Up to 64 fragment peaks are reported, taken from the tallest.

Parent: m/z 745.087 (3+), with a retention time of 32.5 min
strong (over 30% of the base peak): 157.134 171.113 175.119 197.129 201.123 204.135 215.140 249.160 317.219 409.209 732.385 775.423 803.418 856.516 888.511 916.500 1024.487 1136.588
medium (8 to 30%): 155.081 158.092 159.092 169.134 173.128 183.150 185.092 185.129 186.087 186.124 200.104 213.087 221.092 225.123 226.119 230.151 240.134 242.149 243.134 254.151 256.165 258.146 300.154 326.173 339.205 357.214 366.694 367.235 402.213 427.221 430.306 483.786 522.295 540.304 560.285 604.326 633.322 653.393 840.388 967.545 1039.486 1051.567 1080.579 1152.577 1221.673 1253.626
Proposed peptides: {"VRYGGAQALYGIQPDLTILGK": "90%"}
Molecular formula: C102H165N27O29
Explained intensity: 41%
Bond coverage: 9 of 20
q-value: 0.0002
From protein: Glutamate-1-semialdehyde 2,1-aminomutase (hemL, A0A0K2GJ57)
Residues: 247-267
Organism: Nitrospira moscoviensis
Ion assignments:
- internal-GGA, 186.087
- y2-H2O, 186.124
- y2, 204.135
- y3, 317.219
- internal-PDL, 326.173
- internal-IQP, 339.205
- b7++, 366.694
- b8++, 402.213
- internal-PDLT, 427.221
- y4, 430.306
- y9-H2O++, 483.786
- internal-PDLTI, 540.304
- b11-NH3++, 560.285
- b6, 604.326
- internal-PDLTIL, 653.393
- b7, 732.385
- a8, 775.423
- b8, 803.418
- y8, 856.516
- a9, 888.511
- b9, 916.500
- y9-NH3, 967.545
- b11, 1136.588

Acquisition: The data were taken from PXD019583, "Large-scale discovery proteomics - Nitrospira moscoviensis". In terms of species, the sample is from Nitrospira moscoviensis. Sample conditions: strain: M-1; genome: NZ_CP011801.1; material: cells; medium: NOB mineral salts medium with nitrite; setting: membrane bioreactor, steady state; extract: membrane protein fraction (DDM solubilised). The proteins had been digested by trypsin. Spectra from Q Exactive.